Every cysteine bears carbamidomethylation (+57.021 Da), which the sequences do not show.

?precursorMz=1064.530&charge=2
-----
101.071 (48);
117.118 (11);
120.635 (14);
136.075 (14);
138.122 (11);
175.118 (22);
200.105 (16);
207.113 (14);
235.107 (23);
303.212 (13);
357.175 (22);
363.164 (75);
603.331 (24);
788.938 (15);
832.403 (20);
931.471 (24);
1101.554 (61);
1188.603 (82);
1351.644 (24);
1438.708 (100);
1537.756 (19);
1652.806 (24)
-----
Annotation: {"1438.708": "y12", "1188.603": "y10", "363.164": "b3", "101.071": "imm Q", "1652.806": "y14", "931.471": "y7", "603.331": "y4", "235.107": "b2", "175.118": "y1", "357.175": "int. QLD", "832.403": "y6", "1537.756": "y13", "136.075": "imm Y", "207.113": "a2", "303.212": "y2"}
Best match: YAQLDVSYSGLVNDNWKR (prob. 0.99)
Calculated monoisotopic mass: 2127.0385 Da | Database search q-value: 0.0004 | Source protein: Glycine N-acyltransferase-like protein 1 (GLYATL1, Q969I3) | Observed mass: 2127.045 Da | Order taken from the database: Y1-A2, S7-Y8, S9-L11, N13-D14, N15-W16

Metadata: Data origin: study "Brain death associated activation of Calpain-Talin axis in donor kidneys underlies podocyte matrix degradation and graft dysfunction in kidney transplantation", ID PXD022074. In terms of species, the sample is from Homo sapiens. The sample: run type: fraction series; material: kidney cortex biopsy, pooled; fraction: gel slice 16. Digested with trypsin. The instrument used was Q Exactive HF.